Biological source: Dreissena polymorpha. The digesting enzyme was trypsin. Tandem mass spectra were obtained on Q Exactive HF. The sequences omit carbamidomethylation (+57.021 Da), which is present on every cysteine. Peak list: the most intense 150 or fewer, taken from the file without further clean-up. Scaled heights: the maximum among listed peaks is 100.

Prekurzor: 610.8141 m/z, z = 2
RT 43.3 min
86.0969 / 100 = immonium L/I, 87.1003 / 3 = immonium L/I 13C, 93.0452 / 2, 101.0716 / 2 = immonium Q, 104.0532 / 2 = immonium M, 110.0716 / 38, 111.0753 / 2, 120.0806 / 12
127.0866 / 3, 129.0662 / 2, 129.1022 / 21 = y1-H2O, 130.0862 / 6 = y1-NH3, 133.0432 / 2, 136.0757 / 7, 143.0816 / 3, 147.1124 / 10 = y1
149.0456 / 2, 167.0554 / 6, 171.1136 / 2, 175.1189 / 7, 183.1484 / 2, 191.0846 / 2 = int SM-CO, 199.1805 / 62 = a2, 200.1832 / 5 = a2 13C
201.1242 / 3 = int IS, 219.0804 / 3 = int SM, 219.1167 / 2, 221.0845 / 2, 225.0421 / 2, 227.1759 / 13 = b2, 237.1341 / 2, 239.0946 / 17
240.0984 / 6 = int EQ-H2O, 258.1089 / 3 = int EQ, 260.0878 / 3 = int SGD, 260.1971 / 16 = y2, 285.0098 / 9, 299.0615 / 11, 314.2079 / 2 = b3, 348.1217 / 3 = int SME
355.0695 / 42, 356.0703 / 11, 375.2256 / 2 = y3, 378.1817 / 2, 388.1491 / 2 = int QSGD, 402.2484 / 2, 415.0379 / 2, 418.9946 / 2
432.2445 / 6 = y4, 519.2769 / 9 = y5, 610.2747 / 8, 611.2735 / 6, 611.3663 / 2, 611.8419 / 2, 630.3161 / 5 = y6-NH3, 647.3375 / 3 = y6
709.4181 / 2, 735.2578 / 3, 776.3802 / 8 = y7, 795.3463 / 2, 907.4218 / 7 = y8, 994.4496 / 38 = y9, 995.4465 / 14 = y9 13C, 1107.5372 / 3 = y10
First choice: IISMEQSGDIK [almost certain]
PTMs: none
Elemental formula: C51H89N13O19S
Calculated mass: 1219.6118 Da
Precursor mass error: +1.5 ppm
Matched intensity: 62%
Bonds covered: 10 of 10
Order taken from the database: none